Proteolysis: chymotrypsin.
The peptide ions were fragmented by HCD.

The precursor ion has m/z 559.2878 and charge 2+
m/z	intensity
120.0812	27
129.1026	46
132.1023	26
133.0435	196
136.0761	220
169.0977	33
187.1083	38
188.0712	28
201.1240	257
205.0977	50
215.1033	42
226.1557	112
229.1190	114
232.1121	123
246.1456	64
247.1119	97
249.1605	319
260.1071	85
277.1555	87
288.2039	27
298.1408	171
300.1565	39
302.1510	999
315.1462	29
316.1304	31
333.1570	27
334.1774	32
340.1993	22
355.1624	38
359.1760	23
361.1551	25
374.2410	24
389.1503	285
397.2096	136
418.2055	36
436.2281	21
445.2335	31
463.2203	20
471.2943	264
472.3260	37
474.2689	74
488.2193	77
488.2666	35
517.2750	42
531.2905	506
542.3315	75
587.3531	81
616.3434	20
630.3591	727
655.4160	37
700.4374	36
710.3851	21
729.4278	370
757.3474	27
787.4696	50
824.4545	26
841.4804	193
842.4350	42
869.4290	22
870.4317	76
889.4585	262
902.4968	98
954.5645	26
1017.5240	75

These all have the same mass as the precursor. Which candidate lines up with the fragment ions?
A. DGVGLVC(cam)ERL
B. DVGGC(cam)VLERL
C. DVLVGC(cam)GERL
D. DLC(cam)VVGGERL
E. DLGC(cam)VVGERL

Answer: D, DLC(cam)VVGGERL.

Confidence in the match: 99%
What each peak is: 630.3591 -> y6 | 531.2905 -> y5 | 729.4278 -> y7 | 389.1503 -> b3 | 889.4585 -> y8 | 201.1240 -> a2 | 133.0435 -> imm C(cam) | 229.1190 -> b2 | 488.2193 -> b4 | 474.2689 -> y4 | 445.2335 -> y8 2+ | 288.2039 -> y2 | 132.1023 -> y1 | 361.1551 -> a3 | 359.1760 -> internal C(cam)VV | 436.2281 -> y8-H2O 2+